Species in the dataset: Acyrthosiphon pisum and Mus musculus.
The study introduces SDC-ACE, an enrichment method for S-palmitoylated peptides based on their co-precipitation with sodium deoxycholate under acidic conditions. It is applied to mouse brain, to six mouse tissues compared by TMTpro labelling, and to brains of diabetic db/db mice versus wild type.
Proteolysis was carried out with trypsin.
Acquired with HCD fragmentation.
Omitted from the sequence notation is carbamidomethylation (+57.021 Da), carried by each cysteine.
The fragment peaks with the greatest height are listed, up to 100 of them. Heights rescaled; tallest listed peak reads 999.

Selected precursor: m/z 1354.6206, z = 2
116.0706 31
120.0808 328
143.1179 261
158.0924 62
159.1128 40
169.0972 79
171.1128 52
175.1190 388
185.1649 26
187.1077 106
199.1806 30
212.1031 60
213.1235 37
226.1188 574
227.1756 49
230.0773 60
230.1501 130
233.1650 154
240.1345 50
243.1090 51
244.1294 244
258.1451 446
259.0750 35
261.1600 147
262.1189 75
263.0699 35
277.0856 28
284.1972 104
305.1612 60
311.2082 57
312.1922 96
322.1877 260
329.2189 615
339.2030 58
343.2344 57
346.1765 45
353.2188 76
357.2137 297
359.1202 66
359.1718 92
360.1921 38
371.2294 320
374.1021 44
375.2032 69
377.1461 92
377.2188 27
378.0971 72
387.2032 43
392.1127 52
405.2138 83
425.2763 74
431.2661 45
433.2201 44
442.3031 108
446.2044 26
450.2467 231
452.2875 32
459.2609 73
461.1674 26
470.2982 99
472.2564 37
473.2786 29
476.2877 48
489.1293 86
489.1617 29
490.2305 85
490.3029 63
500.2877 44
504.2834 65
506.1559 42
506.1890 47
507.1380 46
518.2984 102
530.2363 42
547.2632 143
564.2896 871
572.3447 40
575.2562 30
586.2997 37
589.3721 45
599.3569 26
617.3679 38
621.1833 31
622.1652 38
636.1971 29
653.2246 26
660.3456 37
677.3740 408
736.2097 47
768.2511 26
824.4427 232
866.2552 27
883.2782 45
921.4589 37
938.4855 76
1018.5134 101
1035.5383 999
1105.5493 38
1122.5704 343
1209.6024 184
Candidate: VSGILFNDEM(ox)DDFSSPNFINQFR (0.99)
PTMs: oxidation on M10
Intensity explained: 85%
Bonds covered: 15 of 22
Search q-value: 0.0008
Organism: Mus musculus
Neutral mass: 2707.227 Da
Peak labels:
1035.54 y8
564.29 y4
329.22 a4
226.12 b3-18
258.15 int. SGI
677.37 y5
175.12 y1
1122.57 y9
120.08 imm. F
371.23 int. SGIL
357.21 b4
143.12 int. GI-28
322.19 y2
244.13 b3
824.44 y6
450.25 y3
1209.60 y10
233.17 int. LF-28
261.16 int. LF
547.26 y4-17
442.30 a5
187.11 b2
284.20 int. GIL
1018.51 y8-17
470.30 b5
377.15 int. FND
359.17 int. PNF
490.23 int. LFND
169.10 b2-18
938.49 y7
262.12 int. FN
378.10 int. M(ox)DD
375.20 int. LFN
359.12 int. NDE
158.09 y1-17
305.16 y2-17
230.08 int. ND
212.10 int. PN
339.20 b4-18
171.11 int. GI
392.11 int. DEM(ox)
243.11 int. NQ
240.13 int. SGI-18
227.18 int. IL
506.19 int. FNDE
507.14 int. DEM(ox)D
589.37 a6
431.27 int. GILF
433.22 y3-17
374.10 int. DEM(ox)-18
506.16 int. NDEM(ox)
159.11 a2
1105.55 y9-17
617.37 b6
660.35 y5-17
472.26 int. PNFI
586.30 int. PNFIN
921.46 y7-17
263.07 int. M(ox)D
259.08 int. EM(ox)-18
452.29 b5-18
199.18 int. IL-28
277.09 int. EM(ox)
446.20 int. SPNF
599.36 b6-18